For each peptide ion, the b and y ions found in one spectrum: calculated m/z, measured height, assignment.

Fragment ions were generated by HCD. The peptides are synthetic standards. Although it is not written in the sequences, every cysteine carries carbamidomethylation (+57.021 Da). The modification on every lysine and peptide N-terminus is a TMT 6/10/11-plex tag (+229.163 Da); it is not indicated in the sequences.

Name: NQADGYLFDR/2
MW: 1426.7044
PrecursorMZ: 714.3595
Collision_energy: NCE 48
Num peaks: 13
175.119 100 y1
290.146 8 y2
344.213 36 b1
437.214 6 y3
472.272 24 b2
543.309 6 b3
550.298 4 y4
658.336 27 b4
713.362 1 y5
715.357 26 b5
770.383 20 y6
878.421 6 b6
956.447 1 y8

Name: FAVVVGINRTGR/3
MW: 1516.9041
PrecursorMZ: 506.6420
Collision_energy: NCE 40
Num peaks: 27
175.119 27 y1
232.140 7 y2
245.148 2 y4(2+)
302.170 2 y5(2+)
333.188 15 y3
358.712 3 y6(2+)
377.239 20 b1
387.222 4 y7(2+)
436.757 5 y8(2+)
448.276 61 b2
486.291 9 y9(2+)
489.289 5 y4
535.825 8 y10(2+)
547.344 100 b3
571.344 14 y11(2+)
593.369 3 b9(2+)
603.332 3 y5
646.413 55 b4
672.404 6 b11(2+)
716.416 9 y6
745.481 5 b5
773.438 8 y7
802.502 10 b6
872.506 6 y8
971.574 4 y9
1029.629 2 b8
1070.643 2 y10

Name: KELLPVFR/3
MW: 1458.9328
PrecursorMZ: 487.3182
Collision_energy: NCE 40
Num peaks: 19
175.119 71 y1
259.658 3 y4(2+)
294.218 7 b1(2+)
322.187 8 y2
358.739 89 b2(2+)
415.281 90 b3(2+)
421.256 5 y3
471.823 100 b4(2+)
518.309 42 y4
520.349 20 b5(2+)
569.884 15 b6(2+)
587.428 3 b1
631.393 13 y5
643.418 7 b7(2+)
716.471 7 b2
744.477 16 y6
829.555 9 b3
873.519 14 y7
942.639 8 b4

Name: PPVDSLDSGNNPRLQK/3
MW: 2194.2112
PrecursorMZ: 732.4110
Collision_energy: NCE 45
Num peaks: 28
327.223 9 b1
376.276 100 y1
424.276 2 b2
435.790 11 y5(2+)
504.334 38 y2
523.344 19 b3
617.418 42 y3
621.859 25 y9(2+)
638.371 63 b4
679.373 6 y10(2+)
725.403 28 b5
779.431 10 y12(2+)
836.944 4 y13(2+)
838.487 9 b6
870.572 21 y5
910.479 3 b15(2+)
935.005 4 y15(2+)
953.514 22 b7
984.615 4 y6
1040.546 4 b8
1211.611 6 b10
1242.712 39 y9
1325.653 4 b11
1357.739 8 y10
1470.823 3 y11
1557.855 12 y12
1672.882 6 y13
1869.003 7 y15

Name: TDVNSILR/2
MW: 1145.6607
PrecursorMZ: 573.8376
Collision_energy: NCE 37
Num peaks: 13
175.119 100 y1
288.203 6 y2
331.218 9 b1
446.245 32 b2
488.319 3 y4
545.313 23 b3
602.362 6 y5
659.356 28 b4
701.430 54 y6
746.388 71 b5
816.457 18 y7
859.472 31 b6
972.556 26 b7

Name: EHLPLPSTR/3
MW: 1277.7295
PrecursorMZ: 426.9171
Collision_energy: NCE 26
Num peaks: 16
175.119 2 y1
230.629 9 y4(2+)
248.639 12 b2(2+)
305.182 12 b3(2+)
335.698 15 y6(2+)
353.708 14 b4(2+)
359.213 5 b1
363.199 3 y3
392.240 2 y7(2+)
410.250 6 b5(2+)
460.251 100 y4
496.272 81 b2
573.336 11 y5
609.356 58 b3
670.388 73 y6
819.493 4 b5

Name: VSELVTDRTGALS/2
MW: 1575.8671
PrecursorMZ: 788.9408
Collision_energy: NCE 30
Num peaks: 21
219.134 7 y2
329.239 79 b1
416.271 15 b2
448.240 2 y5
545.313 37 b3
565.324 23 b8(2+)
604.341 77 y6
615.848 7 b9(2+)
644.359 6 b10(2+)
658.397 24 b4
679.878 36 b11(2+)
719.368 6 y7
736.420 100 b12(2+)
757.466 34 b5
820.416 17 y8
858.513 8 b6
919.484 14 y9
973.540 40 b7
1032.568 18 y10
1161.611 6 y11
1248.643 46 y12

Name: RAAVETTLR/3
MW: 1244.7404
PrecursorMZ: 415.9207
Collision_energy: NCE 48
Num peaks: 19
175.119 100 y1
193.639 33 b1(2+)
229.158 7 b2(2+)
264.676 15 b3(2+)
288.203 21 y2
314.211 9 b4(2+)
378.732 29 b5(2+)
386.271 7 b1
389.251 13 y3
429.256 7 b6(2+)
457.308 3 b2
490.298 19 y4
528.346 7 b3
619.341 11 y5
627.414 3 b4
718.409 3 y6
756.457 5 b5
789.446 4 y7
860.484 4 y8

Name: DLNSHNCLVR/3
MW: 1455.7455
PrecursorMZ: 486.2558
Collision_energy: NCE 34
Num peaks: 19
175.119 32 y1
274.187 10 y2
345.197 18 b1
387.271 12 y3
398.711 14 b5(2+)
399.706 19 y6(2+)
443.222 12 y7(2+)
455.733 20 b6(2+)
458.281 19 b2
535.748 22 b7(2+)
547.302 44 y4
556.785 6 y9(2+)
572.324 44 b3
592.290 4 b8(2+)
641.824 5 b9(2+)
659.356 66 b4
661.345 100 y5
798.404 9 y6
885.436 3 y7